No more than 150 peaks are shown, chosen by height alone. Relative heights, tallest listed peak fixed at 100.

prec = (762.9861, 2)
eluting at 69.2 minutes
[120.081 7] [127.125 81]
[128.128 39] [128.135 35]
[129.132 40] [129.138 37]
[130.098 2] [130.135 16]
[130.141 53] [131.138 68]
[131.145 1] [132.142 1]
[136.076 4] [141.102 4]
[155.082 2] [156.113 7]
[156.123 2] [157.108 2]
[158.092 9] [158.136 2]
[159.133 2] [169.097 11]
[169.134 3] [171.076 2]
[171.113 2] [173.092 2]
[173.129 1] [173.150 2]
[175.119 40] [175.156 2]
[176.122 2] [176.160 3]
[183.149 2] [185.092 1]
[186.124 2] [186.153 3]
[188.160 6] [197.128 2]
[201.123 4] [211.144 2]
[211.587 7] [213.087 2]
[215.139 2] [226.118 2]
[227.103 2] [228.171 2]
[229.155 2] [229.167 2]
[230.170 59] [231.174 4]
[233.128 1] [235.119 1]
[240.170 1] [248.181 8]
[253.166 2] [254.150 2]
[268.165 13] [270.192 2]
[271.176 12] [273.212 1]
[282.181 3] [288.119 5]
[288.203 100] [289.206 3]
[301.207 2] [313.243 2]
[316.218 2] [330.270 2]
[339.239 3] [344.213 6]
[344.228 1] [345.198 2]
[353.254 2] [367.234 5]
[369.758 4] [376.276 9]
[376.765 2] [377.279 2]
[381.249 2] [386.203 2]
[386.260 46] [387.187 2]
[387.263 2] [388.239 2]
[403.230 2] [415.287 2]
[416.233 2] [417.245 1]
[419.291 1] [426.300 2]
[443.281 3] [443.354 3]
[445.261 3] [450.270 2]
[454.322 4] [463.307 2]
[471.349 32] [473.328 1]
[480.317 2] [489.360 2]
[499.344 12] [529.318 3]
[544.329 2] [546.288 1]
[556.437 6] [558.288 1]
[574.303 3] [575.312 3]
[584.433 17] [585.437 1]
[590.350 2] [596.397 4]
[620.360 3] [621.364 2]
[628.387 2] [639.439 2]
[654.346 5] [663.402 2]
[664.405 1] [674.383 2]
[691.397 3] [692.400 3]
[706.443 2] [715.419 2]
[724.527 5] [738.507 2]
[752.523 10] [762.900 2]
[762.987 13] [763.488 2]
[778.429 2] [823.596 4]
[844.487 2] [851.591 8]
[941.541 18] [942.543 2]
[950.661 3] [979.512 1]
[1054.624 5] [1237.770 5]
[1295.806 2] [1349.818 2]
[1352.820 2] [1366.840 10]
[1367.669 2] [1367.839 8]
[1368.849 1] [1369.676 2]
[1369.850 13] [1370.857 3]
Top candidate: LK(tmt)LPAVVTADLR
Confidence: secure, 99%
Mods: a TMT 6/10/11-plex tag on K2
Chemical formula: C67[13C]4H126N17[15N]O18
Matched intensity: 73%
Bonds covered: 10 of 11
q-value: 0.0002
Measured neutral mass: 1523.958 Da
Order taken from the database: T8-A9
Annotation:
- y2, 288.203
- tag reporter, 127.125
- tag reporter, 131.138
- whole tag, 230.170
- tag reporter, 130.141
- y1, 175.119
- tag reporter, 129.132
- tag reporter, 128.128
- tag reporter, 129.138
- tag reporter, 128.135
- b2, 471.349
- y9, 941.541
- b3, 584.433
- tag reporter, 130.135
- precursor(2+), 762.987
- PAV internal, 268.165
- y2-NH3, 271.176
- PA internal, 169.097
- b5, 752.523
- y1-NH3, 158.092
- b6, 851.591
- a3, 556.437
- b10, 1237.770
- y10, 1054.624
- TAD internal, 288.119
- PAVV internal, 367.234
- a5, 724.527
- VT internal, 201.123
- whole tag+i, 231.174
- b2-NH3, 454.322
- a6, 823.596
- PA-CO internal, 141.102
- b7, 950.661
- y2+i, 289.206
- a2, 443.354
- LPA internal, 282.181
- y9+i, 942.543
- LPAV internal, 381.249
- LP internal, 211.144
- y8, 844.487
- y1+i, 176.122
- precursor(2+)+i, 763.488
- y3-NH3, 386.203
- LP-CO internal, 183.149
- TA internal, 173.092
- y6, 674.383
- b6(2+), 426.300
- AV internal, 171.113
- y3, 403.230
- TA-H2O internal, 155.082
- y1-H2O, 157.108
- y11(2+), 706.443
- VTAD internal, 387.187
- y2-H2O, 270.192
- K(tmt)LPA internal, 639.439
- y5-NH3, 558.288
- tag reporter+i, 132.142
- b3+i, 585.437
- tag reporter, 131.145
- VT-CO internal, 173.129

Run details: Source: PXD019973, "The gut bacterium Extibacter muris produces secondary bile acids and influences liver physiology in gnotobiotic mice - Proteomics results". The specimen is from Mus musculus. The sample was digested using trypsin. Run on Q Exactive HF.